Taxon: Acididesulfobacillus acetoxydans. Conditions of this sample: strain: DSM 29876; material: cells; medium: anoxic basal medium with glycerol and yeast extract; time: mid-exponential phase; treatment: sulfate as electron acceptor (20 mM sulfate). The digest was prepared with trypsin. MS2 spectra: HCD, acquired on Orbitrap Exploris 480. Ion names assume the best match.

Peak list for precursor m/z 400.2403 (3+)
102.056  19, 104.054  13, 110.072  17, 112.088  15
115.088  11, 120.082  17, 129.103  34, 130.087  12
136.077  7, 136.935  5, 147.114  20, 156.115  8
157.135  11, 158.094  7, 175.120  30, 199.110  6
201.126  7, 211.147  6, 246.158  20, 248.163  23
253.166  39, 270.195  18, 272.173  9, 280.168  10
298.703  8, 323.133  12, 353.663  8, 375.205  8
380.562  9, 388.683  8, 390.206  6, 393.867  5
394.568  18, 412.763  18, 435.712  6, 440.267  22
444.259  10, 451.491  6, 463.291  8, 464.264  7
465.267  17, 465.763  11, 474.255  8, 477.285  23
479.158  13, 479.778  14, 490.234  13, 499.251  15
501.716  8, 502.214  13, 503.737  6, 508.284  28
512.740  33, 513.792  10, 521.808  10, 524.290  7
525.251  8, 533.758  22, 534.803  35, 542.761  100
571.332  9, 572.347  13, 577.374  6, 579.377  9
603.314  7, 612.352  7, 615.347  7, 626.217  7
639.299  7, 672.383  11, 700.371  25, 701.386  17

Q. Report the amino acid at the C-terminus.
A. Arginine, i.e. R.

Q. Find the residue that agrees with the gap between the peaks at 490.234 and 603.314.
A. Gap: 113.080 | Match: leucine or isoleucine (L/I) | Residue mass: 113.084

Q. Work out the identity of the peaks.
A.
immonium E: 102.056
immonium R-NH3: 112.088
y(1)-NH3: 158.094
y(1): 175.120
y(2): 246.158
b(2)-NH3: 253.166
b(2): 270.195
b(5)(2+): 298.703
y(3): 375.205
p-NH3(3+): 394.568
b(7)(2+): 412.763
y(8)(2+): 465.267
b(8)(2+): 477.285
y(4): 490.234
y(9)-NH3(2+): 534.803
b(5)-NH3: 579.377
y(5): 603.314

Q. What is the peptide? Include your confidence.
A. IRGLRLDEAR
Certainty: 99%
Alternatives: none

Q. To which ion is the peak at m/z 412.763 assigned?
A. m/z 412.763 is labelled b(7)(2+), which refers to the first 7 residues (IRGLRLD), charge 2+.

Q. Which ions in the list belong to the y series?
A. y1, y2, y3, y4, y5 and y8.